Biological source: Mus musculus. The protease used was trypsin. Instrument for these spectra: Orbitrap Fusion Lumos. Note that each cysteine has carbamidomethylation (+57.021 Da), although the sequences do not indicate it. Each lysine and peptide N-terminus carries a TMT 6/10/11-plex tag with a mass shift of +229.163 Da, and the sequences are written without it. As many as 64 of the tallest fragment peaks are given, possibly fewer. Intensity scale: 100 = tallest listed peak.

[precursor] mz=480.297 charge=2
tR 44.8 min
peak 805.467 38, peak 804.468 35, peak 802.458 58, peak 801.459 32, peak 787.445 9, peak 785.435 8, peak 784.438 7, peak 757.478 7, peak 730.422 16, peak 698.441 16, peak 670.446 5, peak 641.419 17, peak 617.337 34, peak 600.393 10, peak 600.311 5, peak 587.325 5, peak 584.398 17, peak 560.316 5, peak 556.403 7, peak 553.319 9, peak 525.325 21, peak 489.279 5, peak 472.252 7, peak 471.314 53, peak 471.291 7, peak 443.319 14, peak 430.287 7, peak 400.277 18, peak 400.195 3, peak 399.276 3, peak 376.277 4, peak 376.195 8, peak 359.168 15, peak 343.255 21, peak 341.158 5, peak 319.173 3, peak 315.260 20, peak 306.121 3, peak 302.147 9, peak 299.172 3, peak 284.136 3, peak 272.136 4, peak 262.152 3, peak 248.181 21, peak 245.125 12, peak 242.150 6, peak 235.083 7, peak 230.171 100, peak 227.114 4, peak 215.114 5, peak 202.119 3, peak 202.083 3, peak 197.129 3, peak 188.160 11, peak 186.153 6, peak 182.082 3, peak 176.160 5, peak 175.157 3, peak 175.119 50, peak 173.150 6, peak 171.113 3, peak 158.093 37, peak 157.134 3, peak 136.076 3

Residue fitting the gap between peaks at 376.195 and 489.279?
With a residue mass of 113.084, leucine or isoleucine (L/I) matches the gap of 113.084.

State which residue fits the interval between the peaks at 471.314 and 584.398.
Subtraction gives 113.084, which matches the residue mass of leucine or isoleucine (L/I) (113.084).

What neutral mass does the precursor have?
958.579 Da, which is the difference m/z − 1.00728 multiplied by 2.

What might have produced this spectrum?
LGALGGSR (prob. 99%)

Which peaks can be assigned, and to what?
y1 +R (175.119) | y2 +S (262.152) | y3 +G (319.173) | y4 +G (376.195) | y5 +L (489.279) | y6 +A (560.316) | y7 +G (617.337) | b1 +L (343.255) | b2 +G (400.277) | b3 +A (471.314) | b4 +L (584.398) | b5 +G (641.419) | b6 +G (698.441) | y1-NH3 (158.093) | y2-NH3 (245.125) | y3-NH3 (302.147) | y4-NH3 (359.168) | y5-NH3 (472.252) | y7-NH3 (600.311) | a1 (315.260) | a3 (443.319) | a4 (556.403) | a6 (670.446) | prec-H2O^2 (471.291) | internal LG (171.113) | internal GGS (202.083) | internal GAL (242.150) | internal GALG (299.172) | intact tag (230.171)

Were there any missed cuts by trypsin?
None were missed.

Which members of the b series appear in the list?
b1, b2, b3, b4, b5 and b6.

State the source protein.
Regulator of microtubule dynamics protein 3 (Rmdn3, Q3UJU9), residues 4 to 11.